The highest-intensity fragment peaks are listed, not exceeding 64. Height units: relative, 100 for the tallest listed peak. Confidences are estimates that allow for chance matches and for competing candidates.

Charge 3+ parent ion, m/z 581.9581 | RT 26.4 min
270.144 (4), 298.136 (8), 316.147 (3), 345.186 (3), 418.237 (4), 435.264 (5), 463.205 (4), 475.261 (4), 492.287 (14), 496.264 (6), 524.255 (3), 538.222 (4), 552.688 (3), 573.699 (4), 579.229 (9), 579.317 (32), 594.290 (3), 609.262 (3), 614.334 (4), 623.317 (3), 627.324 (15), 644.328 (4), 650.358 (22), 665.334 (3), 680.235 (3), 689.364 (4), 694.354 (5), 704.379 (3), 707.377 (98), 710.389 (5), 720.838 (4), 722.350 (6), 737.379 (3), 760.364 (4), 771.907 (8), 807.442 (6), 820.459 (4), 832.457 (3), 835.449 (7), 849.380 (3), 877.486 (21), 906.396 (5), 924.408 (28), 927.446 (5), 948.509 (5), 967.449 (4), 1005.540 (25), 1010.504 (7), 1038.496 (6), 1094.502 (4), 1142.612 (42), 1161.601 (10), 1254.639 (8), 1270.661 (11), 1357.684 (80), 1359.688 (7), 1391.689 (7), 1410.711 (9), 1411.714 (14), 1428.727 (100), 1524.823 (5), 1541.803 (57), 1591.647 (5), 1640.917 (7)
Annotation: 298.136: b3-18 | 316.147: b3 | 345.186: y7-18^2+ | 418.237: y3-17 | 435.264: y3 | 475.261: y4-17 | 492.287: y4 | 579.317: y5 | 627.324: y13-17^2+ | 650.358: y6 | 689.364: y7-18 | 707.377: y7 | 820.459: y8 | 849.380: b9-18 | 877.486: y9 | 906.396: b10-18 | 924.408: b10 | 948.509: y10 | 1005.540: y11 | 1094.502: b12 | 1142.612: y12 | 1270.661: y13 | 1357.684: y14 | 1410.711: y15-18 | 1411.714: y15-17 | 1428.727: y15 | 1541.803: y16
Rank 1: DSLASQHGAGIGASGFLR
ID confidence: 99%
PTMs: none | Monoisotopic mass: 1742.8700 Da | Precursor error: -10.0 ppm | Intensity explained: 77% | Order not fixed by the main ion series: D1-S2, F16-R18

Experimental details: The sample is from Periconia digitata. Cleaved with trypsin. Instrument = timsTOF Pro.